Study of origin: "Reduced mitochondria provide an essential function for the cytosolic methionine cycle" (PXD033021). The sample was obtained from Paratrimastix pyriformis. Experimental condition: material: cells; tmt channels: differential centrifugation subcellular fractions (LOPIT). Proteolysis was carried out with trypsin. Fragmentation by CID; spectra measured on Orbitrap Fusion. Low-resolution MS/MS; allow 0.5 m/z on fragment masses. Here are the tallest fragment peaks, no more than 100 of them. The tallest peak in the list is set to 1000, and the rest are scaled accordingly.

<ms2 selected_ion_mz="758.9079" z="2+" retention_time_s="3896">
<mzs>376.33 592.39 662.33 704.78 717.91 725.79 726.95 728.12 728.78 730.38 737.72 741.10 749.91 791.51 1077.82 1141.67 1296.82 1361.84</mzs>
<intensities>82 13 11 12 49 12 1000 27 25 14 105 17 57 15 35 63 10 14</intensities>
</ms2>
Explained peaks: y1 +K[TMT6plex] 376.33 | y3 +TD 592.39 | b8 1141.67 | precursor-H2O²⁺ 749.91
Top hit: [TMT6plex]-TM[Oxidation]FTAQTDK[TMT6plex] (fairly confident, 90%)
Molecular formula: C60[13C]8H111N13[15N]2O21S | Explained intensity: 14% | Cleavages seen: 2 of 8 | Stretches of unproven order: T1-Q6, T7-D8